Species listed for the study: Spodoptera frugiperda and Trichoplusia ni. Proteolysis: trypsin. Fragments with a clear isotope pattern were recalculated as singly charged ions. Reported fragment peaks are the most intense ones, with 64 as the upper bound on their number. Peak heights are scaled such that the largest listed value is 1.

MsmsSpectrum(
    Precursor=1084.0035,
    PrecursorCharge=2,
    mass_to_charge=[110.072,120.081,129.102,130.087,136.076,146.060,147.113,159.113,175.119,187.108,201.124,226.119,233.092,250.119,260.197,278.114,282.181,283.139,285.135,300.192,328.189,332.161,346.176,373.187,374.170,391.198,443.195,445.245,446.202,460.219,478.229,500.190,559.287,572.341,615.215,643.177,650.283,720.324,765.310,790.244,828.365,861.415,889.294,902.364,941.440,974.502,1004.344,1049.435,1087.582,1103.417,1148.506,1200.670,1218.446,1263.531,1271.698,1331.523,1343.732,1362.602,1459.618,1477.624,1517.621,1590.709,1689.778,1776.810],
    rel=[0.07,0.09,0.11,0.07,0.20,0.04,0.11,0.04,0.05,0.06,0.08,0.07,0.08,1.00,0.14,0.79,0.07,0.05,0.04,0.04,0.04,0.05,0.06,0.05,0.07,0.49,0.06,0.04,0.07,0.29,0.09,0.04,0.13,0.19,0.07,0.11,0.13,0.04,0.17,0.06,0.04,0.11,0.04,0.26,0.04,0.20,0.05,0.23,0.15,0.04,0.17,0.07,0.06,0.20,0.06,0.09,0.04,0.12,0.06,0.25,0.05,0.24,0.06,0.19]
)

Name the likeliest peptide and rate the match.
NYISVLDVDVFHDC[+57.0215]DDLK
ID confidence: 99%

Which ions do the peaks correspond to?
110.072: H immonium
120.081: F immonium
129.102: y1-H2O
130.087: y1-NH3
136.076: Y immonium
147.113: y1
159.113: int SV-CO
187.108: int SV
201.124: int IS
250.119: a2
260.197: y2
278.114: b2
282.181: int ISV-H2O
285.135: int FH
300.192: int ISV
328.189: int VLD
373.187: b3-H2O
374.170: b3-NH3
391.198: b3
460.219: b4-H2O
478.229: b4
559.287: b5-H2O
650.283: y5
765.310: y6
902.364: y7
1049.435: y8
1148.506: y9
1263.531: y10
1362.602: y11
1459.618: y12-H2O
1477.624: y12
1590.709: y13
1689.778: y14
1776.810: y15

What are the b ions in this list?
b2, b3 and b4.

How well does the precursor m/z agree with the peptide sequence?
Calculated m/z 1084.0042 implies an error of -0.7 ppm.

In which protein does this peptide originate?
SFRICE_040026 (SFRICE_040026, A0A2H1WNK9, Spodoptera frugiperda), residues 754 to 771 (shared; other genes: 1).

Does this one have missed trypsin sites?
No missed sites.